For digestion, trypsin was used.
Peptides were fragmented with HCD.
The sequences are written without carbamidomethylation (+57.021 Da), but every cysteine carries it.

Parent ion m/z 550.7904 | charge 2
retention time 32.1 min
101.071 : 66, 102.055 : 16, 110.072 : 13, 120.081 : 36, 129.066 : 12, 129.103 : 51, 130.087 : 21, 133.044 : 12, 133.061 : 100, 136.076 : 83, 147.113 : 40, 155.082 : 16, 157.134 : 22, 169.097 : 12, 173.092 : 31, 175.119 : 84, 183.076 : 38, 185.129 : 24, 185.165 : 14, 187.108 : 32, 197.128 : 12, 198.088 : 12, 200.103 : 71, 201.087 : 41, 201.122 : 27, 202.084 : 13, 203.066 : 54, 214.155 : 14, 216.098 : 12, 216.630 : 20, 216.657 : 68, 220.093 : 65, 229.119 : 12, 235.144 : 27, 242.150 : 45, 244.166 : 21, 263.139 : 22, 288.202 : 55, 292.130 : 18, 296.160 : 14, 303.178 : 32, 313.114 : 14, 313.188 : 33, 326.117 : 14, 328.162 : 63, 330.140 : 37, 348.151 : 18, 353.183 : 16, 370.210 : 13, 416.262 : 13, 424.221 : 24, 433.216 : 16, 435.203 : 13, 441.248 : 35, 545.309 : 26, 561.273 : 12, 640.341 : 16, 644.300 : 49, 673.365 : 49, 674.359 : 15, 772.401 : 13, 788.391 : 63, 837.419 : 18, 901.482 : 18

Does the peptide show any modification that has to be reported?
No, nothing to report.

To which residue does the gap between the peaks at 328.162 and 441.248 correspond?
It works out to 113.086, which fits leucine or isoleucine (L/I) (residue mass 113.084).

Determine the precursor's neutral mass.
Applying (m/z − 1.00728) × 2 yields 1099.566 Da.

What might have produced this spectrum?
#1 AQQIQALQSN (firm, 99%)

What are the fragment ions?
101.071	Imm-Q
133.061	y1
183.076	b2-NH3
200.103	b2
202.084	y2-H2O
203.066	y2-NH3
220.093	y2
313.188	int IQA
328.162	b3
330.140	y3-H2O
348.151	y3
370.210	int QQI
424.221	b4-NH3
441.248	b4
640.341	b6
901.482	y8

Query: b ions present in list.
b2, b3, b4 and b6.

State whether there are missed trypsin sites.
Missed sites: 0.